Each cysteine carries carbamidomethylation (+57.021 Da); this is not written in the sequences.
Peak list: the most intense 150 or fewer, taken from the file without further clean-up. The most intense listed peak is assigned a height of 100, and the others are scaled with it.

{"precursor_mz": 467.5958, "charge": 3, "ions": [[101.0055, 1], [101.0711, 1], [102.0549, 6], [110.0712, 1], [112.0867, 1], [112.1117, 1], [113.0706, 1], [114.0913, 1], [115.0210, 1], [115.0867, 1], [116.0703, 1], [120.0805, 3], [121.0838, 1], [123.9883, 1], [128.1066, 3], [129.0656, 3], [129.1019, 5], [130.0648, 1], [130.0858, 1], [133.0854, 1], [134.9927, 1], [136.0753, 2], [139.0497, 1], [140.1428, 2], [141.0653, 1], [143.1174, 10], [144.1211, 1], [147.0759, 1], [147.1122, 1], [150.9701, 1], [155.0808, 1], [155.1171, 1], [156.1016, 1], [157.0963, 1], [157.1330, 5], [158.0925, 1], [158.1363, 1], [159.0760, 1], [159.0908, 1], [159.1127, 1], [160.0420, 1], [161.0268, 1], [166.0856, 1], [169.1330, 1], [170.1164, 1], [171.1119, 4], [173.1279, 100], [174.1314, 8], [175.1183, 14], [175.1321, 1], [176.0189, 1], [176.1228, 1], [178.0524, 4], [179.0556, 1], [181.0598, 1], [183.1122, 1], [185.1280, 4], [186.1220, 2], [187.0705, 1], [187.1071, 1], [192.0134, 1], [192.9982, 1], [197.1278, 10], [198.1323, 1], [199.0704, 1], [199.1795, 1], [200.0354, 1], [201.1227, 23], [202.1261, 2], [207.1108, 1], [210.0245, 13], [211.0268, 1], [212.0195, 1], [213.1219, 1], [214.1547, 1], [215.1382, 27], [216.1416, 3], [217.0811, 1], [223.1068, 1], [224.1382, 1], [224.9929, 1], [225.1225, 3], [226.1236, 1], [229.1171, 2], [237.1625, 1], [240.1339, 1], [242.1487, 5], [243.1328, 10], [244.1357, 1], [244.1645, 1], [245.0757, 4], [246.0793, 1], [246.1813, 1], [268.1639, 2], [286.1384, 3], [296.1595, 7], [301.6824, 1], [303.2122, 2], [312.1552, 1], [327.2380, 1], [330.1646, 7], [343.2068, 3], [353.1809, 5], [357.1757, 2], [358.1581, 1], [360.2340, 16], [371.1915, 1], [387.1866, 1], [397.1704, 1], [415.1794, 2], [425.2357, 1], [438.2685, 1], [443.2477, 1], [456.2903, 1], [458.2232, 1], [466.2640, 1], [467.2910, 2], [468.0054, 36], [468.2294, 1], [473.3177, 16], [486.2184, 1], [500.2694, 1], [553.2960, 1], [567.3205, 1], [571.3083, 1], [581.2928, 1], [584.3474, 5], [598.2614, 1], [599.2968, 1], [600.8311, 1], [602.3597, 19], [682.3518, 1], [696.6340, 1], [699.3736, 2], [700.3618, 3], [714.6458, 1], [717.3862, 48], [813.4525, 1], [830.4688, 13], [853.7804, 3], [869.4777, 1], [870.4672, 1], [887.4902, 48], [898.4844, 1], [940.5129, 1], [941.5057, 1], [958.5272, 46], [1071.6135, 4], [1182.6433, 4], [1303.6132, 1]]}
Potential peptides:
1) SLELAGLDEIGKR	0.99
Molecular formula: C60H105N17O21
Mass error: -1.1 ppm
Matched intensity: 78%
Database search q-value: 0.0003
Source protein: Renin receptor (ATP6AP2, O75787)
Residues: 213-225
Taxon: Homo sapiens
Cleavage: one end was not made by the enzyme
Order not shown by the fragments: S1-L2
Assigned peaks:
101.07: internal AG-28
102.05: immonium E
112.09: immonium R-17
129.07: internal AG
143.12: internal GL-28
144.12: internal GL-28 iso1
157.13: internal LA-28
158.09: y1-17
158.14: internal LA-28 iso1
171.11: internal GL
173.13: a2
174.13: a2 iso1
175.12: y1
176.12: y1 iso1
183.11: b2-18
185.13: internal LA
186.12: internal GK
201.12: b2
202.13: b2 iso1
215.14: internal LE-28
216.14: internal LE-28 iso1
217.08: internal DE-28
225.12: internal LE-18
226.12: internal LE-18 iso1
229.12: internal LD
237.16: y4^2
242.15: internal LAG
243.13: internal LE
244.14: internal LE iso1
245.08: internal DE
246.08: internal DE iso1
286.14: internal GLD
301.68: y5^2
303.21: y2
312.16: b3-18
330.16: b3
343.21: y3-17
357.18: internal AGLD
358.16: internal LDE
360.23: y3
371.19: internal ELAG
415.18: internal GLDE
425.24: b4-18
443.25: b4
456.29: y4-17
473.32: y4
553.30: b6-18
571.31: b6
584.35: y5-18
600.83: y11^2
602.36: y5
699.37: y6-18
700.36: y6-17
717.39: y6
830.47: y7
869.48: y8-18
870.47: y8-17
887.49: y8
940.51: y9-18
941.51: y9-17
958.53: y9
1071.61: y10
1182.64: y11-18

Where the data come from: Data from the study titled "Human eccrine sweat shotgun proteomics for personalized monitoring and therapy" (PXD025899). The sample was prepared from Homo sapiens. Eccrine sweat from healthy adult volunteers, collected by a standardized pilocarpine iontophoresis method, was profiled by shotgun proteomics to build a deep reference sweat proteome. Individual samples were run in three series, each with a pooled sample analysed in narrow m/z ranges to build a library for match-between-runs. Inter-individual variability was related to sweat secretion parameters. Recorded for this sample: material: eccrine sweat; clinical group: healthy. Enzymatic digestion was performed using trypsin. Run on Q Exactive Plus. Where isotope peaks gave a fragment's charge, it was converted to its singly charged m/z.